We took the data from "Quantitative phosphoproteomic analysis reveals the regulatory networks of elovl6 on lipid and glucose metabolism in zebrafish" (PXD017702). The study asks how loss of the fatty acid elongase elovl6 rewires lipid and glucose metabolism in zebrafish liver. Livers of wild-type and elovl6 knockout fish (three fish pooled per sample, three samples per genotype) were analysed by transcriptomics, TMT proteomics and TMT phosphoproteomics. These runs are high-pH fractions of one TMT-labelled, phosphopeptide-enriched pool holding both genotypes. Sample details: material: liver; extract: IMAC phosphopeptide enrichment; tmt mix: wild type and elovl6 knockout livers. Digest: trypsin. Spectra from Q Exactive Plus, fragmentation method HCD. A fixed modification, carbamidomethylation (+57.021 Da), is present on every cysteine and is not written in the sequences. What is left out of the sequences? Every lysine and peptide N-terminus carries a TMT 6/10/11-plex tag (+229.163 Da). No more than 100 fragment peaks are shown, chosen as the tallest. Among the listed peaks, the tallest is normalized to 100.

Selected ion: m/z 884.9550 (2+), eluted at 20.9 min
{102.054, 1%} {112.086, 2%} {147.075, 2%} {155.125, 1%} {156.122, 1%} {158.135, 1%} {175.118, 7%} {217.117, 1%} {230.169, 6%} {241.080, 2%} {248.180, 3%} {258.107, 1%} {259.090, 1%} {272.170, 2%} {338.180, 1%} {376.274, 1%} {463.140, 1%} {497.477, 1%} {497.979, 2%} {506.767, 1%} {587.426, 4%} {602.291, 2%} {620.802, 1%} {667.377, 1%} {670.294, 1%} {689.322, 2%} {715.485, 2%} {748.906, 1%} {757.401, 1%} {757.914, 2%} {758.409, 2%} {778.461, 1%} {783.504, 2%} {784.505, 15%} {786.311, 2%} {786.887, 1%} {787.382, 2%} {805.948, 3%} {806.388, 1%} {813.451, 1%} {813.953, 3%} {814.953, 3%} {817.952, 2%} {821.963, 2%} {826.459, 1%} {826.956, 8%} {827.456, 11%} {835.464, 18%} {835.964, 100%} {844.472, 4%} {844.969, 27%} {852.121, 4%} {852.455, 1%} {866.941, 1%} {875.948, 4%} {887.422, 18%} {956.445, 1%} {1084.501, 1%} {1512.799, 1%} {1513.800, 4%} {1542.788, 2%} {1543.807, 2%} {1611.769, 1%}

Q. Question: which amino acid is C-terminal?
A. The residue is arginine (R).

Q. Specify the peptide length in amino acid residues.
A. The peptide has 10 residues.

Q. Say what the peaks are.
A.
| m/z | ion |
|---|---|
| 835.964 | parent-H3PO4(2+) |
| 887.422 | y7 |
| 784.505 | b3-H3PO4 |
| 175.118 | y1 |
| 230.169 | intact tag |
| 587.426 | b1 |
| 875.948 | parent-H2O(2+) |
| 602.291 | y4 |
| 689.322 | y5 |
| 715.485 | b2 |
| 112.086 | immonium R-NH3 |
| 1084.501 | y9-H3PO4 |
| 338.180 | y2 |
| 956.445 | y8-H3PO4 |
| 667.377 | b8-H3PO4(2+) |
| 748.906 | b9-H3PO4(2+) |

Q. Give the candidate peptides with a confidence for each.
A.
  KQS(+79.97)PTSTYYR, probability 99%

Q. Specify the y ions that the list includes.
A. y1, y2, y4, y5 and y7.